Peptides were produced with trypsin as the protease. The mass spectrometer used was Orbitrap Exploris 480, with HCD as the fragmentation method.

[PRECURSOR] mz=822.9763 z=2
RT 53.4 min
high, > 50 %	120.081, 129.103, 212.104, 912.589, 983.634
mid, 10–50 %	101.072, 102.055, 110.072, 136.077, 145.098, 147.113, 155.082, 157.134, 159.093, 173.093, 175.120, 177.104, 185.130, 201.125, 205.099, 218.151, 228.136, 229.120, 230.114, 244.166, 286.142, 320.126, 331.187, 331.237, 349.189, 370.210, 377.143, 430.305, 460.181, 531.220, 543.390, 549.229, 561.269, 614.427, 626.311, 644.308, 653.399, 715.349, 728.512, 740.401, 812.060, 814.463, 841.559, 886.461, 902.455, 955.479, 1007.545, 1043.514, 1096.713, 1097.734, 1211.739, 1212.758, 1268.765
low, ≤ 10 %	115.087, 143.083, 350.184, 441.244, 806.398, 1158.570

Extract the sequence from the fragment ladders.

Precursor m/z 822.9763, charge 2+, neutral mass 1643.938 Da.

y ions: C-terminus first, starting mass water plus a proton (19.018):
y1 147.113: +128.095 = K
y2 218.151: +71.038 = A
y3 331.237: +113.086 = L/I
y4 430.305: +99.068 = V
y5 543.390: +113.085 = L/I
y6 614.427: +71.037 = A
y8 841.559: +227.132 = maybe A + R, or L/I + N, or Q + V; order not shown
y9 912.589: +71.030 = A
y10 983.634: +71.045 = A
y11 1096.713: +113.079 = L/I
y12 1211.739: +115.026 = D
y13 1268.765: +57.026 = G
Whole peptide (MH+) minus the last y ion: 376.18 = an unresolved gap

The b ladder begins at 1.007 (a proton) and is read from the N-terminus:
b2 173.093: +172.086 = maybe A + T; order not shown
b3 230.114: +57.021 = G
b ion 549.229: +319.115 = an unresolved gap

The complement of y 1268.765 lies 147.07 from b 230.114: F

These singly charged ions give only part of the sequence: {172.086}GFGDLAA{227.132}ALVLAK. Any L could be I.

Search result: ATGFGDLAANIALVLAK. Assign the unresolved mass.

172.086 Da is AT, whose residues add up to 172.085.
227.132 Da is NI, whose residues add up to 227.127.
Calculated mass 1643.925 Da; observed 1643.938 Da.

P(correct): 99%
Annotated peaks:
115.087 internal AA-28
120.081 F immonium
129.103 y1-18
143.083 internal AA
145.098 a2
147.113 y1
155.082 b2-18
157.134 internal LA-28
173.093 b2
177.104 internal GF-28
185.130 internal LA
201.125 y2-17
205.099 internal GF
212.104 b3-18
218.151 y2
228.136 internal NI
229.120 internal DL
230.114 b3
286.142 internal GDL
320.126 internal FGD
331.237 y3
370.210 internal LAAN
430.305 y4
531.220 b6-18
543.390 y5
549.229 b6
614.427 y6
644.308 b7-18
715.349 b8-18
814.463 parent-17^2+
841.559 y8
912.589 y9
983.634 y10
1096.713 y11
1211.739 y12
1268.765 y13